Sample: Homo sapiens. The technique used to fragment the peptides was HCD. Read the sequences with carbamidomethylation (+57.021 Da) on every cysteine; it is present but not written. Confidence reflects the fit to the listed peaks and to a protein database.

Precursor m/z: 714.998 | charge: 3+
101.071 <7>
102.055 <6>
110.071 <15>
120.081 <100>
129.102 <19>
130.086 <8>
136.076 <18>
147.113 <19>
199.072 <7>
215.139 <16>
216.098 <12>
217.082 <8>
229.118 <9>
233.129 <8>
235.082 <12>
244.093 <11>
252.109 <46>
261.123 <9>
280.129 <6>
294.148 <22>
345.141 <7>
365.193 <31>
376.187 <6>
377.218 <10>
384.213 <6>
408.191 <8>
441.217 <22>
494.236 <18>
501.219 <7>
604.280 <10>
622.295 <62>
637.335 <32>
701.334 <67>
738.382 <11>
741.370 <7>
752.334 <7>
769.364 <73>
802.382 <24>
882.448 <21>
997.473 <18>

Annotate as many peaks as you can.
immonium Q	101.071
immonium E	102.055
immonium H	110.071
immonium F	120.081
y1-H2O+	129.102
y1-NH3+	130.086
immonium Y	136.076
y1+	147.113
int. DT-H2O	199.072
int. TN	216.098
int. DT	217.082
int. LD	229.118
int. PY-CO	233.129
b2-NH3+	235.082
int. NE	244.093
b2+	252.109
int. PY	261.123
y2+	294.148
int. TNE	345.141
b3+	365.193
int. FLD	376.187
y3-CH4SO+	377.218
int. PYF	408.191
y3+	441.217
b4+	494.236
y4+	604.280
b5+	622.295
y5-CH4SO+	637.335
y5+	701.334
y6-CH4SO+	738.382
a6+	741.370
b6-NH3+	752.334
b6+	769.364
y6+	802.382
b7+	882.448
b8+	997.473

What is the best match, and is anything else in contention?
NHIEQFLDTNETPYFM(ox)K (high)